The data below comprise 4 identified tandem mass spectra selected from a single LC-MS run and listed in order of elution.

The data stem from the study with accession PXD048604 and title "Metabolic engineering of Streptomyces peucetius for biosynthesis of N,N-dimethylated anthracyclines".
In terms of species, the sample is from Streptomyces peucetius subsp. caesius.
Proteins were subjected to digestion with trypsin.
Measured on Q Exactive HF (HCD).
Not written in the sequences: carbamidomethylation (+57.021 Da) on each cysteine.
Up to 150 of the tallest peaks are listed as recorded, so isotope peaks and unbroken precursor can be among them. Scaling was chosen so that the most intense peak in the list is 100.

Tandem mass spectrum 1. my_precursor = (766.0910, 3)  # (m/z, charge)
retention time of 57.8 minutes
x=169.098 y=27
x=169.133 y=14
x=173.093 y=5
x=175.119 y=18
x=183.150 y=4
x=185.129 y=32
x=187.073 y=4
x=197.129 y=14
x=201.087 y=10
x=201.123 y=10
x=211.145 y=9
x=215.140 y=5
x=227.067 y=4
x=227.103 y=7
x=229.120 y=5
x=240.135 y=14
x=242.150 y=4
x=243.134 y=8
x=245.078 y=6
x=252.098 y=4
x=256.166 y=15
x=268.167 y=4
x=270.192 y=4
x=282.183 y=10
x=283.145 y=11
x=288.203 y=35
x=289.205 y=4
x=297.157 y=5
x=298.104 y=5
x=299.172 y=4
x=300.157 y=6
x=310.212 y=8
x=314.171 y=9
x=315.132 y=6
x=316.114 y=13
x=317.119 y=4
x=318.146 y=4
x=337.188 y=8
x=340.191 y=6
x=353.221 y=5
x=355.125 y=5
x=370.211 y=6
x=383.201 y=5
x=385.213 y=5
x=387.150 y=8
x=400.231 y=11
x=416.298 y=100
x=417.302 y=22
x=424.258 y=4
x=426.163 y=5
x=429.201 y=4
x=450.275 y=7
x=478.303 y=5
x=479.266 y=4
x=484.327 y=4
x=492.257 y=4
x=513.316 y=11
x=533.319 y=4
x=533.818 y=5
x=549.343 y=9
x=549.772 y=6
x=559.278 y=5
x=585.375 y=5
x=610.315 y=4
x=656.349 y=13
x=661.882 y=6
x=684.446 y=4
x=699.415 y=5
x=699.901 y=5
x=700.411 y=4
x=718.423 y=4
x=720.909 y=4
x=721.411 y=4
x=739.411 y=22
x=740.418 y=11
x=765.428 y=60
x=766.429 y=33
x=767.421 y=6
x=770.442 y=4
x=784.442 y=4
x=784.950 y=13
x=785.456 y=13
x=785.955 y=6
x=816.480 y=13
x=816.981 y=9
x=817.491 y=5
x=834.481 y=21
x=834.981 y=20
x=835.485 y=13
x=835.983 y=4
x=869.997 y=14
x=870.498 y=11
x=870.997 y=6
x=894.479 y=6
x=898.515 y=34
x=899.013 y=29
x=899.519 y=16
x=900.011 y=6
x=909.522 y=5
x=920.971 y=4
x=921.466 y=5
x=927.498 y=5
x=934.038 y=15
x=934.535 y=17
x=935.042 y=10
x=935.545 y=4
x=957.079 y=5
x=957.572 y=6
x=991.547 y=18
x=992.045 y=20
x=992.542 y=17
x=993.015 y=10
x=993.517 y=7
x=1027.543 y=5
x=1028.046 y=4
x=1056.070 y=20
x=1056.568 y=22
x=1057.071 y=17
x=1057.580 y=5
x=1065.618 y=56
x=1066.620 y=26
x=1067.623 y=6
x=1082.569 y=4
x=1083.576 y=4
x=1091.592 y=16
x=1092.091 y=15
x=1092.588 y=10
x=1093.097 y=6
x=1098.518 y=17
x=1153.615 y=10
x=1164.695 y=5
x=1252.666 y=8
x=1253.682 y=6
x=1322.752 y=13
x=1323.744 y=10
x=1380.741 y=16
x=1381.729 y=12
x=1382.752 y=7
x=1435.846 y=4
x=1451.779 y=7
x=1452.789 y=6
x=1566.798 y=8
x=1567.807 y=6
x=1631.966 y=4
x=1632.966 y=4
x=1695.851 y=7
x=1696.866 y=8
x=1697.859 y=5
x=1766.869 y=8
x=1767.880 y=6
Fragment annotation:
- 416.298: y3
- 1065.618: y9-H2O
- 898.515: y17++
- 185.129: b2
- 899.013: y17++ isotope
- 1066.620: y9-H2O isotope
- 1056.568: y20++ isotope
- 417.302: y3 isotope
- 834.481: y15++
- 1056.070: y20++
- 834.981: y15++ isotope
- 992.045: y19++ isotope
- 991.547: y19++
- 992.542: y19++ 2nd isotope
- 1057.071: y20++ 2nd isotope
- 934.535: y18++ isotope
- 899.519: y17++ 2nd isotope
- 1091.592: y21++
- 934.038: y18++
- 1092.091: y21++ isotope
- 869.997: y16++
- 835.485: y15++ 2nd isotope
- 316.114: internal AED
- 785.456: y14++ isotope
- 784.950: y14++
- 870.498: y16++ isotope
- 513.316: y4-H2O
- 935.042: y18++ 2nd isotope
- 1092.588: y21++ 2nd isotope
- 314.171: b3
- 387.150: internal AEDA
- 785.955: y14++ 2nd isotope
- 300.157: internal ADI
- 870.997: y16++ 2nd isotope
- 1093.097: y21++ 3rd isotope
- 1067.623: y9-H2O 2nd isotope
- 315.132: internal DAGA
- 533.818: y9-H2O++ isotope
- 699.901: y12++
- 1057.580: y20++ 3rd isotope
- 699.415: y6
- 298.104: internal AED-H2O
- 299.172: internal AGAV
- 935.545: y18++ 3rd isotope
- 268.167: internal VPA
- 700.411: y6 isotope
- 242.150: internal AVA
- 429.201: b4
- 533.319: y9-H2O++
- 1082.569: y21-H2O++
- 835.983: y15++ 3rd isotope
- 317.119: internal AED isotope
Peptide call: IAEDAGAVAVMALERVPADIRK as its M+1 isotope - very high, 99%
Modifications: none; Protein's organism: Streptomyces peucetius; Measured neutral mass: 2295.251 Da (M+1 peak)

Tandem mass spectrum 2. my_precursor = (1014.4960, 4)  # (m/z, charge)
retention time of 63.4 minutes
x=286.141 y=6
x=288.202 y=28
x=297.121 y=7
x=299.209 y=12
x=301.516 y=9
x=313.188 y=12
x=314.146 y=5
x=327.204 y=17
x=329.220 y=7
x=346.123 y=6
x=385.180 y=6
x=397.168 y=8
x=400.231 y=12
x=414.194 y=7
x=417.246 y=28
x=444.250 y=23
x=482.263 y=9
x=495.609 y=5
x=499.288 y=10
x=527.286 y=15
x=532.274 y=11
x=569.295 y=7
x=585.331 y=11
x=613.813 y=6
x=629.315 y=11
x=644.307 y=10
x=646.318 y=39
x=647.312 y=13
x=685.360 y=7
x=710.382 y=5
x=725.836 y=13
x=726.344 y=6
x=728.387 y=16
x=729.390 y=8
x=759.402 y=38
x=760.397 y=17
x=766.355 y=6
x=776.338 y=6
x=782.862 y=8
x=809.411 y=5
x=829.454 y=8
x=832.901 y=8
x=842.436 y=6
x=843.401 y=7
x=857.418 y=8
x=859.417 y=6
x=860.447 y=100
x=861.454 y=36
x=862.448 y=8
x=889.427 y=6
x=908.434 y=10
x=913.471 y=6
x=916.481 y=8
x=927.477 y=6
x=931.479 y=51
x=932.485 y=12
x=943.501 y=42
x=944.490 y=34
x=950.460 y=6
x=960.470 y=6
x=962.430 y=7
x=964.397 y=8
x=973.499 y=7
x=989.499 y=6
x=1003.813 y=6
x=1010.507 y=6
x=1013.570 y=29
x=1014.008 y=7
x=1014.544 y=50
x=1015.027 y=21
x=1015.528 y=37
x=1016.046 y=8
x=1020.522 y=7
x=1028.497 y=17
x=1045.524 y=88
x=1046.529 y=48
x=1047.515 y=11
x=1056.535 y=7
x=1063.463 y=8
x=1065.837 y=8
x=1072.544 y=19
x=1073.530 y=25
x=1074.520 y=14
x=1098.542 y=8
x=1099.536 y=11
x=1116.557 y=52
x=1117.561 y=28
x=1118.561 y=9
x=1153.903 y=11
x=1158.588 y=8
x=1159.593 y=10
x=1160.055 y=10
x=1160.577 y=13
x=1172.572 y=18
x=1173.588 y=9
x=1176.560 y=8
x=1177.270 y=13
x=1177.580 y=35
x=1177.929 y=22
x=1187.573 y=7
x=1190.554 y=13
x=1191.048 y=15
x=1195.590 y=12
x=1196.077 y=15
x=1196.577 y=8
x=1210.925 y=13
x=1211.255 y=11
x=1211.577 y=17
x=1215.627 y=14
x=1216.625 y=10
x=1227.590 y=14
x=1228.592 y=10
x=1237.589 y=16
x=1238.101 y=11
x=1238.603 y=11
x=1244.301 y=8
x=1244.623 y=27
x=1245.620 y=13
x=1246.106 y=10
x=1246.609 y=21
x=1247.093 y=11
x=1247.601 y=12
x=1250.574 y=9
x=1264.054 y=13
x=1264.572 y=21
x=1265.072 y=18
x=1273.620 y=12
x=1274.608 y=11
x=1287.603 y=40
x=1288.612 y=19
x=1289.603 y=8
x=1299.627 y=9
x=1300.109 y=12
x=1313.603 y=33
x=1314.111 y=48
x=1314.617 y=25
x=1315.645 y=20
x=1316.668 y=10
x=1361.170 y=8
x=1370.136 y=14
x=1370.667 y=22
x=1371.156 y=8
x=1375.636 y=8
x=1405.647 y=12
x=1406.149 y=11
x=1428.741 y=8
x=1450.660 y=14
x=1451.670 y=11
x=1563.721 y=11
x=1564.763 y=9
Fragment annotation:
- 860.447: y7
- 1045.524: y9
- 1116.557: y10
- 931.479: y8
- 1046.529: y9 isotope
- 1314.111: b23++ isotope
- 1287.603: b12
- 646.318: y5
- 759.402: y6
- 861.454: y7 isotope
- 1313.603: b23++
- 288.202: y2
- 417.246: y3
- 1117.561: y10 isotope
- 1244.623: y11
- 1073.530: b10
- 1314.617: b23++ 2nd isotope
- 444.250: b4
- 1246.609: y22++ isotope
- 1315.645: y12
- 1288.612: b12 isotope
- 1172.572: b11
- 1028.497: y9-NH3
- 728.387: b7
- 1237.589: y22-NH3++
- 1191.048: b21++ isotope
- 1370.136: b24++
- 1227.590: y11-NH3
- 1450.660: b13
- 725.836: b13++
- 1264.054: b22++
- 1245.620: y11 isotope
- 1190.554: b21++
- 1195.590: y21++
- 1405.647: b25++
- 313.188: internal IAQ
- 932.485: y8 isotope
- 532.274: y4
- 629.315: b6
- 1563.721: b14
- 1451.670: b13 isotope
- 1238.603: y22-NH3++ 2nd isotope
- 1099.536: y10-NH3
- 1238.101: y22-NH3++ isotope
- 1406.149: b25++ isotope
- 644.307: b12++
- 1160.055: y20++
- 1246.106: y22++
- 1228.592: y11-NH3 isotope
- 1118.561: y10 2nd isotope
- 1098.542: y10-H2O
- 1361.170: b24-H2O++
- 832.901: b15++
- 1428.741: y13
- 729.390: b7 isotope
- 1375.636: y24-NH3++
- 829.454: b8
- 843.401: y7-NH3
- 329.220: b3
- 973.499: y17++
- 346.123: internal TDE
- 726.344: b13++ isotope
- 913.471: y8-H2O
- 842.436: y7-H2O
- 385.180: internal AQAN
- 1003.813: b27+++
- 613.813: y11-H2O++
- 859.417: b16-H2O++
- 314.146: internal QAN
- 710.382: b7-H2O
Peptide call: KVTDGQVTDEVDYLTADEEDRFVIAQANATLNDELR as its M+1 isotope - very high, 99%
Modifications: none; Protein's organism: Streptomyces peucetius; Measured neutral mass: 4053.955 Da (M+1 peak)

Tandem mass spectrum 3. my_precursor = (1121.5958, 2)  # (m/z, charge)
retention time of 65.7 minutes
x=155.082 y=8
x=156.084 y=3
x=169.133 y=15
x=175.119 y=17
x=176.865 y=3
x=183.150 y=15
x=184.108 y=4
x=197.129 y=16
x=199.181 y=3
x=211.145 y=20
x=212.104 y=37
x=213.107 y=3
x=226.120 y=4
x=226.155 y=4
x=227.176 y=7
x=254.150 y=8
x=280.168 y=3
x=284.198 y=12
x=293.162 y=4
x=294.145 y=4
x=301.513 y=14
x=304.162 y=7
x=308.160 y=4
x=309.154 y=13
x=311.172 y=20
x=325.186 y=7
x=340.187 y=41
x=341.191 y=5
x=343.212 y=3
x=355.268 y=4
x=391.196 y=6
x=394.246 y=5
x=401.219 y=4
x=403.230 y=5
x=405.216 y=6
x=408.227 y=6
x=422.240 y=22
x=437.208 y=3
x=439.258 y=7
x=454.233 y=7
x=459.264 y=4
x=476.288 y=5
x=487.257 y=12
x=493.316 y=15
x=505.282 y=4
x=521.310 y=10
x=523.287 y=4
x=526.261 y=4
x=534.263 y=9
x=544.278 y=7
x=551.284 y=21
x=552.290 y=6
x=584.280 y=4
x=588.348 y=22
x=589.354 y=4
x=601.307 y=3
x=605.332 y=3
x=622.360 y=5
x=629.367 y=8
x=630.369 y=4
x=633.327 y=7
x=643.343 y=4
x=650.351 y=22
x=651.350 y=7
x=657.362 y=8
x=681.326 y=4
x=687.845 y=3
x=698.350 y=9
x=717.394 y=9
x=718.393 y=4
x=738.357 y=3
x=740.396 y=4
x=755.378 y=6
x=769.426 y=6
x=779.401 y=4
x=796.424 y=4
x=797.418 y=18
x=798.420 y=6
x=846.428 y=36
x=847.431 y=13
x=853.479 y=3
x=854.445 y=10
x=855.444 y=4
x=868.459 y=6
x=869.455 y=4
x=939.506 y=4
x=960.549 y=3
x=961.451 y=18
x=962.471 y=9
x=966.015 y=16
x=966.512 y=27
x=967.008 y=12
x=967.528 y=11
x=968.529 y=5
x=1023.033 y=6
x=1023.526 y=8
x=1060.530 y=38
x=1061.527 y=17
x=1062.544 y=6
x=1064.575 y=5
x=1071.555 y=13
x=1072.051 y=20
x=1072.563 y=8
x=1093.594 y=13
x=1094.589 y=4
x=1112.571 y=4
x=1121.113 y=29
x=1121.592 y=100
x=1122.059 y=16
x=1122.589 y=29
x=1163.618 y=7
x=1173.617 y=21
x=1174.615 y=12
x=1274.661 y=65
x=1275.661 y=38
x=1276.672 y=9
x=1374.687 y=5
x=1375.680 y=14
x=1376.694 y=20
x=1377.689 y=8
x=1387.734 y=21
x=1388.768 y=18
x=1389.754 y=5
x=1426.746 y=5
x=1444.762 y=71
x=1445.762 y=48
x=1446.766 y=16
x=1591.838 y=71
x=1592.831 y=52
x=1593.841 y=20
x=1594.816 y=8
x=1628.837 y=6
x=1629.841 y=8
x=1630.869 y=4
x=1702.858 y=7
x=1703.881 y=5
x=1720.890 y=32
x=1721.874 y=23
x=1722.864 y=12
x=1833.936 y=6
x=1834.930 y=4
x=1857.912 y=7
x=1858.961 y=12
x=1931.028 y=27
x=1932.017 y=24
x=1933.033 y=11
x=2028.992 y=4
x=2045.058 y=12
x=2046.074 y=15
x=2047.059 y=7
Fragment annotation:
- 1591.838: y14
- 1444.762: y13
- 1274.661: y11
- 1592.831: y14 isotope
- 1445.762: y13 isotope
- 340.187: internal PLE
- 1060.530: y9
- 1275.661: y11 isotope
- 212.104: internal PN
- 846.428: y7
- 1720.890: y15
- 1931.028: y17
- 966.512: y17++ isotope
- 1932.017: y17 isotope
- 650.351: b6
- 422.240: internal PNPL
- 588.348: y5
- 551.284: internal PNPLE
- 1387.734: y12
- 1173.617: y10
- 311.172: b3
- 1072.051: y19++ isotope
- 211.145: internal PL
- 1593.841: y14 2nd isotope
- 961.451: y8
- 797.418: b7
- 175.119: y1
- 1061.527: y9 isotope
- 197.129: b2
- 966.015: y17++
- 1446.766: y13 2nd isotope
- 183.150: internal PL-CO
- 2046.074: y18 isotope
- 169.133: a2
- 493.316: a5
- 847.431: y7 isotope
- 1071.555: y19++
- 309.154: internal PNP
- 967.008: y17++ 2nd isotope
- 1174.615: y10 isotope
- 2045.058: y18
- 487.257: internal PLEF
- 967.528: b9
- 1933.033: y17 2nd isotope
- 521.310: b5
- 854.445: b8
- 1276.672: y11 2nd isotope
- 717.394: y6
- 698.350: internal PNPLEF
- 1023.526: y18++ isotope
- 657.362: internal PLEFGI
- 454.233: internal NPLE
- 304.162: y2
- 1702.858: y15-H2O
- 325.186: internal NPL
- 651.350: b6 isotope
- 544.278: internal PLEFG
- 633.327: b6-NH3
- 408.227: b4
- 769.426: a7
- 552.290: internal PNPLE isotope
- 1023.033: y18++
- 1062.544: y19-H2O++
- 391.196: b4-NH3
- 798.420: b7 isotope
- 403.230: y3
- 1426.746: y13-H2O
- 622.360: a6
- 341.191: internal PLE isotope
- 968.529: b9 isotope
- 1112.571: p-NH3++
- 589.354: y5 isotope
- 779.401: b7-H2O
- 855.444: b8 isotope
- 293.162: b3-H2O
- 718.393: y6 isotope
- 796.424: y14++
- 294.145: b3-NH3
- 184.108: internal PN-CO
- 213.107: internal PN isotope
Peptide call: VPNPLEFGITIVDEEGKVER as its M+1 isotope - very high, 99%
Modifications: none; Measured neutral mass: 2241.177 Da (M+1 peak)

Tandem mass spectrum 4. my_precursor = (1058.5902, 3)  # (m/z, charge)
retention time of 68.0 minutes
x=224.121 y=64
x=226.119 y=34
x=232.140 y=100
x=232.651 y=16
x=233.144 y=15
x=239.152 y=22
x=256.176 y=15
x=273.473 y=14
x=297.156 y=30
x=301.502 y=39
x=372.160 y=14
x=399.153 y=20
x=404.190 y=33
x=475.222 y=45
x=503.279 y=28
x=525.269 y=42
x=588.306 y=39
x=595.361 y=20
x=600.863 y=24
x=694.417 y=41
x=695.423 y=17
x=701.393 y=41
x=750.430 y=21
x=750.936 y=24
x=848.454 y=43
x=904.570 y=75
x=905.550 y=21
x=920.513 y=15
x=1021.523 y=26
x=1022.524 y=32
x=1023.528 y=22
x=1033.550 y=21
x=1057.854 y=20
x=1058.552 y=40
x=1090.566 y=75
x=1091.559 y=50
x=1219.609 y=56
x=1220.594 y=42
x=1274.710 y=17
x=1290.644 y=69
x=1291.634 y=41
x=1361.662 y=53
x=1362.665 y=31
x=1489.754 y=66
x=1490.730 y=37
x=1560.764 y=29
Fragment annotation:
- 232.140: y2
- 904.570: b8
- 1090.566: y11
- 1290.644: y13
- 1489.754: y16
- 1219.609: y12
- 1361.662: y14
- 475.222: y5
- 848.454: y8
- 525.269: internal PQALD
- 701.393: y7
- 694.417: b6
- 588.306: y6
- 226.119: internal PQ
- 404.190: y4
- 1022.524: y22++
- 1362.665: y14 isotope
- 297.156: internal PQA
- 1560.764: y17
- 600.863: b11++
- 750.936: b14++ isotope
- 239.152: b2-NH3
- 1033.550: y10
- 750.430: b14++
- 595.361: b5
- 695.423: b6 isotope
- 233.144: y2 isotope
- 256.176: b2
Peptide call: VRPLEVPLPQALDALAGAAAEGNAFLLAGDGR as its M+1 isotope - high, 90%
Modifications: none; Measured neutral mass: 3172.749 Da (M+1 peak)